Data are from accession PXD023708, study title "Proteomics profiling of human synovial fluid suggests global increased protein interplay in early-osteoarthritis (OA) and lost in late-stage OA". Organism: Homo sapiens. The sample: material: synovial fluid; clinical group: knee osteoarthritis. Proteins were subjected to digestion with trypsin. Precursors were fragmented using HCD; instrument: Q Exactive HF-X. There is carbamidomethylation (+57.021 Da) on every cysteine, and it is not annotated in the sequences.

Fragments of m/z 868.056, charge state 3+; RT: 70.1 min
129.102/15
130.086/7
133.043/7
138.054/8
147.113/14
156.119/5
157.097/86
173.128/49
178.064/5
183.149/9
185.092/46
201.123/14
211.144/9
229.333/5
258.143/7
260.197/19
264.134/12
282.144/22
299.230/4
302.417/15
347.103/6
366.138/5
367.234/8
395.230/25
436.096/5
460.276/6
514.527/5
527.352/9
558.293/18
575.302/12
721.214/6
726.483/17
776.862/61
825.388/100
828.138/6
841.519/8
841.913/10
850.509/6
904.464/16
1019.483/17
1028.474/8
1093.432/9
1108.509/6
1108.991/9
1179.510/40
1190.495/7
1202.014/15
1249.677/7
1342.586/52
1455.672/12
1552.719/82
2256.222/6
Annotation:
y1-H2O: 129.102
y1-NH3: 130.086
C(cam) immonium: 133.043
y1: 147.113
a2: 173.128
b2: 201.123
b3: 258.143
y2: 260.197
y5: 527.352
y7: 726.483
y8: 841.519
y18-H2O(2+): 1019.483
y18(2+): 1028.474
y19(2+): 1108.509
y11: 1249.677
First choice: SLGECCDVEDSTTCFN(+0.98)AKGPLLK - strong
Formula: C107H172N28O41S3; Monoisotopic mass: 2601.1397 Da; Explained intensity: 21%; Cleavages seen: 10 of 22; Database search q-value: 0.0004; Organism: Homo sapiens